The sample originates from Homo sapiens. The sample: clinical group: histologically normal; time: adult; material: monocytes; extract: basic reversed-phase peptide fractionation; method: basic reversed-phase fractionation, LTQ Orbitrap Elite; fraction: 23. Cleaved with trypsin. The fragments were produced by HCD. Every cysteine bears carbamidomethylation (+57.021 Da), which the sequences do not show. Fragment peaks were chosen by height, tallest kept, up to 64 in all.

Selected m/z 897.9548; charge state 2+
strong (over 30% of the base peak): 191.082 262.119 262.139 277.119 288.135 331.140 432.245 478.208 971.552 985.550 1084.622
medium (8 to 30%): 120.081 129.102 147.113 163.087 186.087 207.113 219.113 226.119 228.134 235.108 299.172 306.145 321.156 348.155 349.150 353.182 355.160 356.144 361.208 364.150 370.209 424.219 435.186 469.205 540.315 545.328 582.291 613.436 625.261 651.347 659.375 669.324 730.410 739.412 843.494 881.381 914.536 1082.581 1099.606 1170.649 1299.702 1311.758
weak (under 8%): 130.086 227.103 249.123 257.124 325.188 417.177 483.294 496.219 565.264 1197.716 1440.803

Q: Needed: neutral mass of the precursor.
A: Computed: 1793.895 Da. Method: (m/z − 1.00728) × 2.

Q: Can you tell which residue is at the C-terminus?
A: Lysine (K)

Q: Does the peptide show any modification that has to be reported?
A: Yes, modified as follows: carbamylation on the N-terminus.

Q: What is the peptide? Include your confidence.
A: [+43.0058]-FASFEAQGALANIAVDK
Probability: 99%

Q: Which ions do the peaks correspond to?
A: y1 (147.113), y2 (262.139), y3 (361.208), y4 (432.245), y5 (545.328), y6 (659.375), y7 (730.410), y8 (843.494), y9 (914.536), y10 (971.552), y11 (1099.606), y12 (1170.649), y13 (1299.702), b1 (191.082), b2 (262.119), b3 (349.150), b4 (496.219), b5 (625.261), b8 (881.381), y1-H2O (129.102), y1-NH3 (130.086), y11-NH3 (1082.581), b3-H2O (331.140), b4-H2O (478.208), a1 (163.087), a3 (321.156), QG internal (186.087), SF-CO internal (207.113), NI internal (228.134), SF internal (235.108), FE-CO internal (249.123), AQG internal (257.124), FE internal (277.119), ASF-H2O internal (288.135), LAN internal (299.172), ASF internal (306.145), FEA internal (348.155), SFE internal (364.150), QGAL internal (370.209), ASFE internal (435.186), imm. F (120.081)

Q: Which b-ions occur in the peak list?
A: b1, b2, b3, b4, b5 and b8.

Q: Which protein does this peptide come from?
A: HLA class II histocompatibility antigen, DR alpha chain (HLA-DRA, P01903), residues 76 to 92.

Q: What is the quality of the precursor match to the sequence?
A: m/z calculated: 897.9547. Resulting error: +0.1 ppm.